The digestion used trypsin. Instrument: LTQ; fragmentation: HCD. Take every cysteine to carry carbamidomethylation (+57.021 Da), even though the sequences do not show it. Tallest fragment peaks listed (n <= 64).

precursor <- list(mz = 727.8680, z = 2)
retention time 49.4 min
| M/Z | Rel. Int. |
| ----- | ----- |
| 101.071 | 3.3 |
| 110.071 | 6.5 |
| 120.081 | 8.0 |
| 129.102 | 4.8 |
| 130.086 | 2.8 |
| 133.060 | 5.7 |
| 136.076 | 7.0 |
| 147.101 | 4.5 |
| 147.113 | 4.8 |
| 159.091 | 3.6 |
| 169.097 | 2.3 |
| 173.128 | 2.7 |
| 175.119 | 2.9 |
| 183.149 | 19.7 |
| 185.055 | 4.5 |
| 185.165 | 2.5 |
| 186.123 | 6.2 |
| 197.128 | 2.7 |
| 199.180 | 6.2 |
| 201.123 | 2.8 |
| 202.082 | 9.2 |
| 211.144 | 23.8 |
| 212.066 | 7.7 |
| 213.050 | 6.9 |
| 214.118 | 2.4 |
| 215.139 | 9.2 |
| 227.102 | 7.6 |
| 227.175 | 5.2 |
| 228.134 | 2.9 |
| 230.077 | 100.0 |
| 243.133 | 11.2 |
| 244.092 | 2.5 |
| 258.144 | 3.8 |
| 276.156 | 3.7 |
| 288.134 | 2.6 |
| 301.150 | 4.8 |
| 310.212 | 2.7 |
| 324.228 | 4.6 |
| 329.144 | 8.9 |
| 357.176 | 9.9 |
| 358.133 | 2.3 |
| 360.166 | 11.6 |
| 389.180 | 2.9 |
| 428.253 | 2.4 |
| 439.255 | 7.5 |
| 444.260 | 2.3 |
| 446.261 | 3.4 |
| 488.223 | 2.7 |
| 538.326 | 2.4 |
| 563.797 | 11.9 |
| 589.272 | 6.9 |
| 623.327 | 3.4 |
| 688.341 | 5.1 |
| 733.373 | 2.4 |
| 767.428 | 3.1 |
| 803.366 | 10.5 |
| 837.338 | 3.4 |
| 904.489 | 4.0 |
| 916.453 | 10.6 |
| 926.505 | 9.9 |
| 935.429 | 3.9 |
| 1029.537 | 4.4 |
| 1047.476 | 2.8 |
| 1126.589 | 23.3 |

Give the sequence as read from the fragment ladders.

The neutral mass calculated from the precursor m/z 727.8680 and charge 2+ is 1453.721 Da.

For the y series, read from the C-terminus and start from water plus a proton (19.018):
y ion 360.166: +341.148 = an unassigned stretch
y ion 488.223: +128.057 = Q
y ion 589.272: +101.049 = T
y ion 688.341: +99.069 = V
y ion 803.366: +115.025 = D
y ion 916.453: +113.087 = L/I
y ion 1029.537: +113.084 = L/I
y ion 1126.589: +97.052 = P
Mass difference, last y ion to MH+: 328.14 = an unassigned stretch

The b-ion series, read from the N-terminus, with a start of 1.007 (one proton):
b2 230.077: +229.070 = maybe D + N; order not shown
b3 329.144: +99.067 = V

Together the steps give (229.070 Da)VPLLDVTQ(341.148 Da), with each open stretch written as its mass. Leu and Ile weigh the same, so both are written L.

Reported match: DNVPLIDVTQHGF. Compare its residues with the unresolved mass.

DN weighs 229.070, for the gap of 229.070.
HGF weighs 341.149, for the gap of 341.148.
Calculated mass 1453.720 Da; observed 1453.721 Da.

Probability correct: 99%
Marked peaks:
230.08: b2
211.14: int PL
1126.59: y10
183.15: int PL-CO
563.80: y10^2
360.17: y3
916.45: y8
803.37: y7
202.08: a2
329.14: b3
120.08: Imm-F
212.07: b2-H2O
439.26: int PLID
213.05: b2-NH3
589.27: y5
110.07: Imm-H
186.12: int NV-CO
199.18: int LI-CO
227.18: int LI
688.34: y6
301.15: a3
324.23: int PLI
1029.54: y9
101.07: Imm-Q
201.12: int VT
197.13: int VP
488.22: y4
310.21: int VPL
173.13: int VT-CO
214.12: int NV
538.33: int PLIDV